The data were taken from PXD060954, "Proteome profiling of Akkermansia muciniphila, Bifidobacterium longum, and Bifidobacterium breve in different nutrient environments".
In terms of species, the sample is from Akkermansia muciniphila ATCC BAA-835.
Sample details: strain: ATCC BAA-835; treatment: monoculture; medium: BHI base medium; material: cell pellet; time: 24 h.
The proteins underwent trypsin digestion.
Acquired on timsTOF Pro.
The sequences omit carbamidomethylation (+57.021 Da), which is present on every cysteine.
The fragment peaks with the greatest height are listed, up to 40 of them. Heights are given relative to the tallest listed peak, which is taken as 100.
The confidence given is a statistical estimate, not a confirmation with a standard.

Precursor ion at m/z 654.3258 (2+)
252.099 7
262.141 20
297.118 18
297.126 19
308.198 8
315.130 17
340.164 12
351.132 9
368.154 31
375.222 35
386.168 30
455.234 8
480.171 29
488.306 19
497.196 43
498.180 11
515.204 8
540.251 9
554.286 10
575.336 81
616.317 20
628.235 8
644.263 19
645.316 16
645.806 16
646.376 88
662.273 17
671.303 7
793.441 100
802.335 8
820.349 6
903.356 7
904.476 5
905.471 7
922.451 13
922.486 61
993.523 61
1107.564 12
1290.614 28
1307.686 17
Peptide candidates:
* EANAEFASILDK | 0.99
Mass error: -2.6 ppm; Intensity explained: 79%; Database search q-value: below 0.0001; From protein: 3-deoxy-D-manno-octulosonic acid transferase (Amuc_0474, B2UNU2); Position in protein: 224-235; Organism: Akkermansia muciniphila; Order not shown by the fragments: E1-A2, D11-K12
Assignments: 262.141 is y2 | 375.222 is y3 | 488.306 is y4 | 575.336 is y5 | 646.376 is y6 | 793.441 is y7 | 922.486 is y8 | 993.523 is y9 | 1107.564 is y10 | 554.286 is y10++ | 315.130 is b3 | 386.168 is b4 | 515.204 is b5 | 662.273 is b6 | 820.349 is b8 | 904.476 is y8-H2O | 905.471 is y8-NH3 | 297.118 is b3-H2O | 368.154 is b4-H2O | 497.196 is b5-H2O | 498.180 is b5-NH3 | 644.263 is b6-H2O | 802.335 is b8-H2O | 645.316 is parent-H2O++ | 645.806 is parent-NH3++